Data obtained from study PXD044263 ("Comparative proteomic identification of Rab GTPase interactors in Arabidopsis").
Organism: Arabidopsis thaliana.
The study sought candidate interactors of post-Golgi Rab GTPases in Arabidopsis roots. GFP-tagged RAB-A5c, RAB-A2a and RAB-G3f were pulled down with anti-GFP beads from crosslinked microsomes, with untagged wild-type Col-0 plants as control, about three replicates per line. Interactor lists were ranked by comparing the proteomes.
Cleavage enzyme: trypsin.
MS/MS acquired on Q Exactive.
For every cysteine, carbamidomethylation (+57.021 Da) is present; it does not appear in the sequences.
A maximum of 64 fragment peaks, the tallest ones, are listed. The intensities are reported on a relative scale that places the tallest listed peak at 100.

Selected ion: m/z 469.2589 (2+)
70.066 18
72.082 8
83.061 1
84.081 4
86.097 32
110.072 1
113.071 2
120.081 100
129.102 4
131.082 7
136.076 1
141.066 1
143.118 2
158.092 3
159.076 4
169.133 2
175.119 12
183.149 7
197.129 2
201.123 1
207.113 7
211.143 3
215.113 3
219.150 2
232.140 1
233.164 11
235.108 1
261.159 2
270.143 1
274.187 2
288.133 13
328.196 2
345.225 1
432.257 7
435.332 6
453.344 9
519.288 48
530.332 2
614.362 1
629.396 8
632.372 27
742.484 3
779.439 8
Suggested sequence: ASFLSSLGR 50%; else ASFISSLGR 50%
Observed mass: 936.503 Da
Ions assigned (best match): 120.08 -> immonium F | 519.29 -> y5 | 86.10 -> immonium L/I | 632.37 -> y6 | 288.13 -> b3-H2O | 175.12 -> y1 | 233.16 -> int(FL-CO) | 779.44 -> y7 | 131.08 -> a2 | 207.11 -> int(SF-CO) | 432.26 -> y4 | 159.08 -> b2 | 158.09 -> y1-NH3 | 215.11 -> y2-NH3 | 328.20 -> y3-NH3 | 261.16 -> int(FL) | 232.14 -> y2 | 235.11 -> int(SF) | 345.23 -> y3 | 614.36 -> y6-H2O | 141.07 -> b2-H2O | 201.12 -> int(LS)